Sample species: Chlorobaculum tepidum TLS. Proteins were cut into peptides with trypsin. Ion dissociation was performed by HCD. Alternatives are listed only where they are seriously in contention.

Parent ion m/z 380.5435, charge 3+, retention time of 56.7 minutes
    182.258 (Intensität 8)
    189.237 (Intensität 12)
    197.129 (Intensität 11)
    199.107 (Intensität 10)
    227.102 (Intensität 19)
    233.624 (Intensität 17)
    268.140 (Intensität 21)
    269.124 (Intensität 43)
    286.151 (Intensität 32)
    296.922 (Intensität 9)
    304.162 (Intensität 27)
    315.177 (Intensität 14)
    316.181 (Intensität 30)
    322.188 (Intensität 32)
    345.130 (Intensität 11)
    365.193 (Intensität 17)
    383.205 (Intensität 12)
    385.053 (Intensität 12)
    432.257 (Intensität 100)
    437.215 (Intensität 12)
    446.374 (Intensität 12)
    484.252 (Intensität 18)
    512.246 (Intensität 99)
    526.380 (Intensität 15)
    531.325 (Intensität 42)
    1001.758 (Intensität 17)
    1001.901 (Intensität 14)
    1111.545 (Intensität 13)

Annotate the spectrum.
y2 +ER (304.162), y3 +K (432.257), y4 +V (531.325), b2 +ER (286.151), b3 +P (383.205), b4 +E (512.246), b2-H2O (268.140), b2-NH3 (269.124), b3-H2O (365.193), a4 (484.252), int. PV (197.129), int. PE-CO (199.107), int. PE (227.102)

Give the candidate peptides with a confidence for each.
ERPEPVKER, probability 0.99

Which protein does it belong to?
DNA polymerase III subunit gamma/tau (dnaZX, Q8KCT6), residues 318 to 326.

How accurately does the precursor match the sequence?
Computed m/z 380.5438, giving -0.7 ppm error.

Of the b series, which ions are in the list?
b2, b3 and b4.

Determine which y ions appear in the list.
y2, y3 and y4.